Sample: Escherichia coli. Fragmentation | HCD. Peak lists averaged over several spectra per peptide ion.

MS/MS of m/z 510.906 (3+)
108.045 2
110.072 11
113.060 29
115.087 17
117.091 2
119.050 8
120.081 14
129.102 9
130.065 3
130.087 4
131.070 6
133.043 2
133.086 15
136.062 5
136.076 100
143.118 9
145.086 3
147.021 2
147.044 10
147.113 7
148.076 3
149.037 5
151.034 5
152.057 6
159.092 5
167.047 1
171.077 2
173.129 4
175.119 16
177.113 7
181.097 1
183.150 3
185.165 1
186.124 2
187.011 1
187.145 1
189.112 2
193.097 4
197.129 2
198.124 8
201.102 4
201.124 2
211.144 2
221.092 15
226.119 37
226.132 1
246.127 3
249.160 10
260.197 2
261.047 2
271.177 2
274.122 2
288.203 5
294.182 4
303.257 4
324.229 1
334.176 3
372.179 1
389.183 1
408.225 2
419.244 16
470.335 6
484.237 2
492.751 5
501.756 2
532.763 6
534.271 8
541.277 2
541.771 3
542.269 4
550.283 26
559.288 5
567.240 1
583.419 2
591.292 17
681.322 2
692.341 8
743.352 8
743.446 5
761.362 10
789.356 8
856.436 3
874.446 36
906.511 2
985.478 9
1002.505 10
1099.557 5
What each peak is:
ion	m/z
imm(Y)	136.076
y1	175.119
internal-IP-CO	183.150
a2	193.097
internal-PQ-CO	198.124
internal-IP	211.144
b2	221.092
internal-PQ	226.119
y2-NH3	271.177
y2	288.203
b3	334.176
y3	419.244
y9-H3PO4++	501.756
y4	534.271
b5-H2O	541.277
y10-H3PO4++	550.283
b5	559.288
y5	591.292
y6	692.341
y7-H3PO4	761.362
y8-H3PO4	874.446
y9-H3PO4	1002.505
y10-H3PO4	1099.557
Sequences that fit:
1. YGIPQIS[Phospho]TGDMLR (prob. 0.98)
Modifications: phosphorylation on S7; Elemental formula: C63H104N17O23PS; Share of listed intensity explained: 52%; Backbone bonds with an ion: 9 of 12; Species: Escherichia coli; Residues the ladder does not order: Y1-G2, P4-Q5, I6-S7